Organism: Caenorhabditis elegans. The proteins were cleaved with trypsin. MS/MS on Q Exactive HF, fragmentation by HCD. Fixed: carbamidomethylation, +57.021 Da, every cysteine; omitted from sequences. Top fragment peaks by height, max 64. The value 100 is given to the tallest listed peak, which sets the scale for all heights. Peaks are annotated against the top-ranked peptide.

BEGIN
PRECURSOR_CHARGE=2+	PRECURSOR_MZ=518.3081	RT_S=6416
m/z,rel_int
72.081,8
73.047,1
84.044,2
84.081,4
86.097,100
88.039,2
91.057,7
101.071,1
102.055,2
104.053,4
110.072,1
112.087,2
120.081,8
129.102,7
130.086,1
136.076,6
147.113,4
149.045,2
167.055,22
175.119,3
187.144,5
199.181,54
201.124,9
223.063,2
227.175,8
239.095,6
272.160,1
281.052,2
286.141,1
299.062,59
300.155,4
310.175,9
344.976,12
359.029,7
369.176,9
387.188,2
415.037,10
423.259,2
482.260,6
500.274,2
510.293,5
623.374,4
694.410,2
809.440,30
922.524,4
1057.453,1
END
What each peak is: 147.113 -> y1; 310.175 -> y2; 423.259 -> y3; 510.293 -> y4; 623.374 -> y5; 694.410 -> y6; 809.440 -> y7; 922.524 -> y8; 227.175 -> b2; 129.102 -> y1-H2O; 130.086 -> y1-NH3; 199.181 -> a2; 201.124 -> int LS; 272.160 -> int ALS; 300.155 -> int IDA; 387.188 -> int DALS; 84.081 -> K-NH3 immonium; 86.097 -> L/I immonium; 88.039 -> D immonium; 136.076 -> Y immonium
Putative peptide: LIDALSLYK (secure, 99%)
Modified residues: none
Calculated monoisotopic mass: 1034.6012 Da
Bond coverage: 8 of 8
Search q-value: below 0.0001
Source protein: Spectrin beta chain (unc-70, E0AHA7)
Protein positions: 904-912
Protein's organism: Caenorhabditis elegans
Neutral mass: 1034.602 Da
Order not fixed by the main ion series: none